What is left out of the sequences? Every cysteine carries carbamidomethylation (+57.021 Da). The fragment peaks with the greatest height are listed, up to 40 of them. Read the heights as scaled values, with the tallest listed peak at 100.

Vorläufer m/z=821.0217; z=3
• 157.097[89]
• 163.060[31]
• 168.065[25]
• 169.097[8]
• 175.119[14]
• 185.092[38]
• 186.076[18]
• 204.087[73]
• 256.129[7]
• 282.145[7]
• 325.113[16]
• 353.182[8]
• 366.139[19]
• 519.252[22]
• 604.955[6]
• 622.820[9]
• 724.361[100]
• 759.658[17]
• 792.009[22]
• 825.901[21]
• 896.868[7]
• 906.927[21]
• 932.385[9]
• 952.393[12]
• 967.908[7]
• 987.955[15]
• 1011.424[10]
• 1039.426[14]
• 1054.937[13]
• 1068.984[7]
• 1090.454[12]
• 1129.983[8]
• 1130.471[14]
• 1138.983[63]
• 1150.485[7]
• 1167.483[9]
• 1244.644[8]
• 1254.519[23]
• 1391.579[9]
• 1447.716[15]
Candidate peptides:
1. SPPASSAASADQHSQSGSSSDNTER (0.99)
Elemental formula: C94H149N33O45 | Calculated monoisotopic mass: 2460.0385 Da | Precursor error: +1.9 ppm | Share of listed intensity explained: 53% | Cleavages seen: 15 of 24 | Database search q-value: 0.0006 | Precursor neutral mass: 2460.043 Da
Peak labels: {"157.097": "a2", "1138.983": "y23^2", "185.092": "b2", "1254.519": "y12", "792.009": "y24^3", "519.252": "y4", "759.658": "y23^3", "175.119": "y1", "1130.471": "y23-17^2", "1039.426": "y10", "1054.937": "y21^2", "952.393": "y9", "1090.454": "y22^2", "1011.424": "y20^2", "1391.579": "y13", "1167.483": "y11", "932.385": "y18^2", "353.182": "b4", "169.097": "int. PA", "1129.983": "y23-18^2", "967.908": "y19^2", "256.129": "int. PAS", "896.868": "y17^2", "282.145": "b3"}

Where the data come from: The peptides result from digestion with trypsin. Fragmentation = HCD.